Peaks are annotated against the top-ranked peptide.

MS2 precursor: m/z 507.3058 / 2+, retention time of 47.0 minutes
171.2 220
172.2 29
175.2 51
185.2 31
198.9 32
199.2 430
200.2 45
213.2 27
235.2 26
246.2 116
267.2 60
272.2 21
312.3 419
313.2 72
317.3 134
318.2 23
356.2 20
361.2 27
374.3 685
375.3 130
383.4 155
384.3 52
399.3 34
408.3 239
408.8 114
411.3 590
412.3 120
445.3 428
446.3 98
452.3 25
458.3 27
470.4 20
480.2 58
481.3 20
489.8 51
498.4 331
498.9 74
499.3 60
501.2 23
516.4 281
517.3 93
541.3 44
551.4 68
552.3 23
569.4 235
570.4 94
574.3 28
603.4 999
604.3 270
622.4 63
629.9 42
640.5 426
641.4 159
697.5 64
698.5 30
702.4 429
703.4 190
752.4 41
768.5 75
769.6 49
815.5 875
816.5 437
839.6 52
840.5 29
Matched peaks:
| m/z | ion |
|---|---|
| 175.2 | y1 |
| 246.2 | y2 |
| 317.3 | y3 |
| 374.3 | y4 |
| 445.3 | y5 |
| 516.4 | y6 |
| 603.4 | y7 |
| 702.4 | y8 |
| 815.5 | y9 |
| 408.3 | y9^2+ |
| 199.2 | b2 |
| 312.3 | b3 |
| 411.3 | b4 |
| 569.4 | b6 |
| 640.5 | b7 |
| 697.5 | b8 |
| 768.5 | b9 |
| 839.6 | b10 |
| 356.2 | y4-H2O |
| 551.4 | b6-H2O |
| 622.4 | b7-H2O |
| 171.2 | a2 |
| 383.4 | a4 |
| 470.4 | a5 |
| 375.3 | y4 iso1 |
| 412.3 | b4 iso1 |
| 446.3 | y5 iso1 |
| 517.3 | y6 iso1 |
| 552.3 | b6-H2O iso1 |
| 570.4 | b6 iso1 |
| 604.3 | y7 iso1 |
| 641.4 | b7 iso1 |
| 698.5 | b8 iso1 |
| 703.4 | y8 iso1 |
| 816.5 | y9 iso1 |
| 840.5 | b10 iso1 |
Suggested sequence: VVLVSAAGAAR
Certainty: 99%
Modified residues: none | Precursor mass error: -5.8 ppm | Source protein: Glucosamine/galactosamine-6-phosphate isomerase domain-containing protein (AB1Y20_013779, A0AB34IE75) | Location: 217-227 | Organism: Prymnesium parvum | Neutral mass: 1012.597 Da | Order taken from the database: none

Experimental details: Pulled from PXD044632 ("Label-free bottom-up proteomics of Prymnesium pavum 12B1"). The sample material stems from Prymnesium parvum. Sample details: strain: 12B1; material: lyophilized cell pellet; extract: tryptic peptides (urea/SDS lysate). Enzymatic digestion was performed using trypsin. Note that the data were acquired on Orbitrap Fusion with CID fragmentation. Expect fragment mass errors of up to 0.5 m/z.